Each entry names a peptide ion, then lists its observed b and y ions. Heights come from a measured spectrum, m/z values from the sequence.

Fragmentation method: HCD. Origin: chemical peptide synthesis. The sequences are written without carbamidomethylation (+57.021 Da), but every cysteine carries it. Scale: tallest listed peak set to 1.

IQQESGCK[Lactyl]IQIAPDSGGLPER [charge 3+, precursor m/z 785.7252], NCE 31
175.119:0.254 "y1",
242.150:0.391 "b2",
370.208:0.170 "b3",
401.214:0.178 "y3",
464.230:0.202 "y9^2",
499.251:0.077 "b4",
499.749:0.023 "y10^2",
514.298:0.070 "y4",
571.320:0.021 "y5",
586.283:0.045 "b5",
628.341:0.131 "y6",
643.305:0.131 "b6",
715.373:0.341 "y7",
830.400:0.148 "y8",
927.453:1.000 "y9",
998.490:0.322 "y10",
1111.574:0.230 "y11",
1239.633:0.083 "y12",
1244.594:0.011 "b10"

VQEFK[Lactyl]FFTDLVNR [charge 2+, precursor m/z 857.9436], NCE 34
175.119:1.000 "y1",
228.134:0.349 "b2",
357.177:0.258 "b3",
501.314:0.145 "y4",
717.389:0.123 "y6",
864.457:0.259 "y7",
1011.526:0.391 "y8",
1211.642:0.157 "y9",
1358.710:0.197 "y10",
1487.753:0.128 "y11"

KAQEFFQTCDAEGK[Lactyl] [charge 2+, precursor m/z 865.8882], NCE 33
276.155:0.328 "y2",
879.436:0.975 "b7",
980.484:1.000 "b8"

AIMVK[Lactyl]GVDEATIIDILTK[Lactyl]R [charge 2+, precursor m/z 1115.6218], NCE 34
175.119:0.201 "y1",
185.128:0.522 "b2",
316.169:0.705 "b3",
375.235:0.086 "y2",
415.237:0.199 "b4",
476.283:0.196 "y3",
589.367:0.253 "y4",
615.353:0.075 "b5",
672.375:0.095 "b6",
702.451:0.648 "y5",
771.443:0.039 "b7",
817.478:0.343 "y6",
886.470:0.023 "b8",
930.562:0.413 "y7",
1015.513:0.022 "b9",
1043.646:0.225 "y8",
1144.694:0.416 "y9",
1215.731:0.450 "y10",
1344.773:0.336 "y11",
1459.800:0.748 "y12",
1558.869:0.188 "y13",
1615.890:1.000 "y14",
1816.006:0.343 "y15",
1915.075:0.042 "y16"

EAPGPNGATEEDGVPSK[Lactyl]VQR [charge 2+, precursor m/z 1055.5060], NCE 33
175.119:0.138 "y1",
303.178:0.073 "y2",
402.246:0.062 "y3",
689.394:0.055 "y5",
694.315:0.030 "b8",
786.447:1.000 "y6",
878.429:0.091 "y16^2",
885.515:0.033 "y7",
942.537:0.354 "y8",
955.466:0.726 "y18^2",
1057.564:0.174 "y9",
1186.606:0.167 "y10",
1315.649:0.166 "y11",
1416.697:0.266 "y12",
1487.734:0.084 "y13",
1544.755:0.129 "y14",
1812.872:0.024 "y17"

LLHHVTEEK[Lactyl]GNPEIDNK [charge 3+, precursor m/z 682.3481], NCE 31
147.113:0.173 "y1",
227.175:0.011 "b2",
245.137:0.041 "y4^2",
251.150:0.081 "b4^2",
261.156:0.521 "y2",
351.208:0.017 "b6^2",
358.185:0.433 "y6^2",
364.234:0.117 "b3",
376.183:0.554 "y3",
480.251:0.296 "b8^2",
489.267:0.232 "y4",
501.293:0.136 "b4",
543.775:0.071 "y9^2",
580.309:0.271 "b9^2",
600.362:0.195 "b5",
608.820:0.145 "b10^2",
618.309:0.170 "y5",
665.841:0.118 "b11^2",
672.818:0.043 "y11^2",
701.409:0.094 "b6",
715.362:1.000 "y6",
723.341:0.096 "y12^2",
829.405:0.124 "y7",
830.452:0.209 "b7",
841.405:0.048 "y14^2",
886.427:0.344 "y8",
909.934:0.030 "y15^2",
959.495:0.401 "b8",
1086.543:0.095 "y9",
1159.611:0.055 "b9",
1215.585:0.037 "y10",
1216.632:0.030 "b10",
1330.675:0.145 "b11"

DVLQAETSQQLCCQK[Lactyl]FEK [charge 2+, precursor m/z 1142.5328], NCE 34
147.113:0.223 "y1",
215.103:1.000 "b2",
328.187:0.423 "b3",
423.224:0.462 "y3",
623.340:0.241 "y4"

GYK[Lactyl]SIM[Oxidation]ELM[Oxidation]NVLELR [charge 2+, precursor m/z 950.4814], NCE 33
175.119:1.000 "y1",
221.092:0.158 "b2",
288.203:0.744 "y2",
417.246:0.601 "y3",
421.208:0.900 "b3",
508.240:0.138 "b4",
530.330:0.419 "y4",
629.398:0.163 "y5",
743.441:0.626 "y6",
890.476:0.553 "y7",
1003.560:0.279 "y8",
1132.603:0.364 "y9",
1279.638:0.353 "y10",
1392.723:0.142 "y11",
1479.755:0.318 "y12"

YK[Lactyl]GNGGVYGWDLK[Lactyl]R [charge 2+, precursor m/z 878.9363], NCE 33
175.119:0.321 "y1",
364.187:0.255 "b2",
375.235:0.175 "y2",
421.208:0.117 "b3",
456.217:0.025 "b8^2",
488.319:0.240 "y3",
535.251:0.030 "b4",
603.346:0.140 "y4",
789.425:0.083 "y5",
846.447:0.397 "y6",
1009.510:0.574 "y7",
1108.579:0.094 "y8",
1165.600:0.278 "y9",
1222.621:0.255 "y10",
1336.664:0.180 "y11",
1393.686:1.000 "y12"

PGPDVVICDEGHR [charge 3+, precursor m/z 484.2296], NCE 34
155.081:0.102 "b2",
175.119:1.000 "y1",
185.103:0.024 "y3^2",
312.178:0.030 "y2",
367.161:0.246 "b4",
369.199:0.160 "y3",
387.153:0.025 "y6^2",
466.230:0.339 "b5",
498.242:0.193 "y4",
565.298:0.164 "b6",
613.269:0.263 "y5",
773.299:0.409 "y6",
886.384:0.227 "y7",
985.452:0.068 "y8"

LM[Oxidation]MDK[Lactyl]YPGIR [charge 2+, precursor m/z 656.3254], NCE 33
175.119:0.686 "y1",
261.127:0.245 "b2",
288.203:0.094 "y2",
345.224:0.121 "y3",
442.277:0.534 "y4",
507.194:0.075 "b4",
605.341:0.288 "y5",
805.457:0.318 "y6",
920.484:0.406 "y7",
1051.524:1.000 "y8"